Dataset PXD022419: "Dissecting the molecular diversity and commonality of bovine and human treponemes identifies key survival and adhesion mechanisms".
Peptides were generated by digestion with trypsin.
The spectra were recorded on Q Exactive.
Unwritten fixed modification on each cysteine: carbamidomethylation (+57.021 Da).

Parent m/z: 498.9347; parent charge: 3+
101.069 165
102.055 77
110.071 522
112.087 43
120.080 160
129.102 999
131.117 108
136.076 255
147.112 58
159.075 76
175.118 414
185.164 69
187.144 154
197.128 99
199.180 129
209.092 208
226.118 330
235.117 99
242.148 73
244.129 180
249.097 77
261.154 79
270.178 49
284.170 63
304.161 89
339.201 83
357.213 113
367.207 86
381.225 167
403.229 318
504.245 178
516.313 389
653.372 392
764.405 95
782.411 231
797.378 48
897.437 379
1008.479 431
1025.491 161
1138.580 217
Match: DKILQDEHLVER
Conf.: near certain, 98%
Molecular formula: C64H107N19O22
Precursor mass error: -1.0 ppm
Explained intensity: 62%
Bonds covered: 10 of 11
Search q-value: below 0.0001
From protein: Protein translocase subunit SecA (secA, A0AA87NRB2)
Measured neutral mass: 1493.782 Da
Residues whose order the peaks leave open: D1-K2
Annotated peaks: 101.069 -> imm. Q; 102.055 -> imm. E; 110.071 -> imm. H; 112.087 -> imm. R-NH3; 175.118 -> y1; 226.118 -> b2-H2O; 242.148 -> int(LQ); 244.129 -> b2; 304.161 -> y2; 339.201 -> b3-H2O; 357.213 -> b3; 403.229 -> y3; 504.245 -> y8-H2O++; 516.313 -> y4; 653.372 -> y5; 764.405 -> y6-H2O; 782.411 -> y6; 897.437 -> y7; 1008.479 -> y8-NH3; 1025.491 -> y8; 1138.580 -> y9